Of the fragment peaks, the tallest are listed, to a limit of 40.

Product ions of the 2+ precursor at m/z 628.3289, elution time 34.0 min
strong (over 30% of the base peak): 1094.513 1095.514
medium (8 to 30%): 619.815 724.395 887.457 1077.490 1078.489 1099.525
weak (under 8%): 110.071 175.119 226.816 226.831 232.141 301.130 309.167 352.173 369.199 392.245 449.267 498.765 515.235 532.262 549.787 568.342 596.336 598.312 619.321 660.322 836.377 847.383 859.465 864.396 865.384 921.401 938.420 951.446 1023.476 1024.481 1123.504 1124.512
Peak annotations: y1+ (175.119); y2+ (232.141); y3+ (369.199); y4+ (532.262); y5+ (660.322); b1+ (392.245); b2+ (449.267); b3+ (596.336); b4+ (724.395); b5+ (887.457); y3-NH3+ (352.173); y4-NH3+ (515.235); y7-NH3+ (847.383); a3+ (568.342); a5+ (859.465); precursor-H2O++ (619.321); precursor-NH3++ (619.815); Imm-H (110.071)
Possible sequences:
1) [TMTpro]-SGFQYHGR, probability 0.99
PTMs: a TMTpro tag on the N-terminus | Elemental formula: C50[13C]7H83N15[15N]2O15 | Theoretical neutral mass: 1254.6430 Da | Mass error: +0.2 ppm | Explained intensity: 24% | Cleavages seen: 7 of 7 | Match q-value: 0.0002 | Precursor neutral mass: 1254.643 Da | Residues the ladder does not order: none

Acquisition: Protein cleavage by trypsin. Which instrument? Orbitrap Fusion Lumos.